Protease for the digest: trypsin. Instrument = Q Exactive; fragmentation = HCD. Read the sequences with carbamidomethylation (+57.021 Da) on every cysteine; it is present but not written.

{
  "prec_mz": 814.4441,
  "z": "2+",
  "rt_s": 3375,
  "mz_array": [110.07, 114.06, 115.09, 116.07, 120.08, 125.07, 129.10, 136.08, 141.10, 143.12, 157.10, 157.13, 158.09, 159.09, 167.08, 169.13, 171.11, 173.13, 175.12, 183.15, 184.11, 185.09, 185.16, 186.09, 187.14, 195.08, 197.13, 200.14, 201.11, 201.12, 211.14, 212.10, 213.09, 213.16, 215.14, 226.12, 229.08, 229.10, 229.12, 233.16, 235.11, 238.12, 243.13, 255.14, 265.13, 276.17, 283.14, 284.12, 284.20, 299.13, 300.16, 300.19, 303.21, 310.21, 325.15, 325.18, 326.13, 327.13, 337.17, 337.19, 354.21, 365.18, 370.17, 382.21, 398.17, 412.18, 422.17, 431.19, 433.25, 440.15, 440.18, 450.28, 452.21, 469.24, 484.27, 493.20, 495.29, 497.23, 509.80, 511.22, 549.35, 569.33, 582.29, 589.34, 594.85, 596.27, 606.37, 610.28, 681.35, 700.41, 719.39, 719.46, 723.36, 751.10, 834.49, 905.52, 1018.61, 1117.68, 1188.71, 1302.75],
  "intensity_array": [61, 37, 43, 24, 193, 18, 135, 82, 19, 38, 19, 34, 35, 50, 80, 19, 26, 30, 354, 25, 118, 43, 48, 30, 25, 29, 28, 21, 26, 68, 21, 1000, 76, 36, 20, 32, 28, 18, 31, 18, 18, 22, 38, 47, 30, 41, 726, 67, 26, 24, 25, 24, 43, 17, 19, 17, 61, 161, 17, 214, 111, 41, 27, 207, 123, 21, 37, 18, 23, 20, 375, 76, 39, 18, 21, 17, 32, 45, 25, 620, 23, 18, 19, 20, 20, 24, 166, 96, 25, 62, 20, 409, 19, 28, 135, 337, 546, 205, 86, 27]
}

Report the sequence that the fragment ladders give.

In neutral form, the 2+ precursor at m/z 814.4441 has a mass of 1626.874 Da.

y series from the C-terminal end, starting value H2O + H+ (19.018):
y1 175.12: +156.10 = R
y2 303.21: +128.09 = K
y3 450.28: +147.07 = F
y4 549.35: +99.07 = V
y5 606.37: +57.02 = G
y6 719.46: +113.09 = L/I
y7 834.49: +115.03 = D
y8 905.52: +71.03 = A
y9 1018.61: +113.09 = L/I
y10 1117.68: +99.07 = V
y11 1188.71: +71.03 = A
y12 1302.75: +114.04 = N
Last y -> MH+ (whole peptide): 325.13 = unidentified residues

For the b series, read from the N-terminus and start from a proton (1.007):
b1 114.06: +113.05 = A with the terminal +42.01
b2 229.08: +115.02 = D
b3 326.13: +97.05 = P
b4 440.18: +114.05 = N
b5 511.22: +71.04 = A
b6 610.28: +99.06 = V
b7 723.36: +113.08 = L/I

Matched to (ac)-ADPNAVLADIGVFKR, 1626.873 Da calc. Caveat: nothing in these steps tells L from I.

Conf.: 99%
Ions assigned: {"114.06": "b1", "120.08": "Imm-F", "129.10": "internal GV-CO", "143.12": "internal AV-CO", "157.10": "internal GV", "158.09": "y1-NH3", "171.11": "internal AV", "175.12": "y1", "184.11": "internal PN-CO", "185.09": "internal DP-CO", "185.16": "internal VL-CO", "186.09": "internal NA", "201.12": "internal DI-CO", "212.10": "internal PN", "213.09": "internal DP", "213.16": "internal VL", "229.08": "b2", "229.12": "internal DI", "276.17": "internal FK", "283.14": "internal PNA", "284.20": "internal AVL", "300.16": "internal LAD", "303.21": "y2", "326.13": "b3", "327.13": "internal DPN", "382.21": "internal PNAV", "398.17": "internal DPNA", "412.18": "a4", "422.17": "b4-H2O", "433.25": "y3-NH3", "440.18": "b4", "450.28": "y3", "493.20": "b5-H2O", "495.29": "internal PNAVL", "509.80": "y9 2+", "511.22": "b5", "549.35": "y4", "582.29": "a6", "589.34": "y5-NH3", "594.85": "y11 2+", "606.37": "y5", "610.28": "b6", "700.41": "y13 2+", "719.46": "y6", "723.36": "b7", "834.49": "y7", "905.52": "y8", "1018.61": "y9", "1117.68": "y10", "1188.71": "y11", "1302.75": "y12"}